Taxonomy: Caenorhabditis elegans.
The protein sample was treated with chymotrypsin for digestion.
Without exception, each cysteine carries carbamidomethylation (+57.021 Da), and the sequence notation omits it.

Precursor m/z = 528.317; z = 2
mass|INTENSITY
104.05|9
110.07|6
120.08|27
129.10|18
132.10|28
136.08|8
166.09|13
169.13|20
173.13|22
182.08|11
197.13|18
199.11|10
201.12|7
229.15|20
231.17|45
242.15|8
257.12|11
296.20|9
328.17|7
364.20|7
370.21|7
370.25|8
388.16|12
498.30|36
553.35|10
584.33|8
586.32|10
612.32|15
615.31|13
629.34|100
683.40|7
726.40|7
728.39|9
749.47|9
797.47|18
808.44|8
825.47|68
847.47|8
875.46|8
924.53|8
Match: KIQQMPVVL [0.99]
Mods: none
Elemental formula: C48H86N12O12S
Calculated monoisotopic mass: 1054.6209 Da
Intensity explained: 65%
Bonds covered: 6 of 8
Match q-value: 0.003
Taxon: Caenorhabditis elegans
Neutral mass: 1054.619 Da
Labelled peaks: 629.34 is b5; 825.47 is b7; 231.17 is y2; 498.30 is b4; 132.10 is y1; 169.13 is internal-PV-CO; 197.13 is internal-PV; 797.47 is a7; 612.32 is b5-NH3; 388.16 is internal-QQM; 257.12 is internal-QQ; 296.20 is internal-PVV; 104.05 is Imm-M; 924.53 is b8; 808.44 is b7-NH3; 242.15 is internal-IQ; 370.25 is b3; 370.21 is internal-IQQ; 328.17 is internal-MPV; 726.40 is b6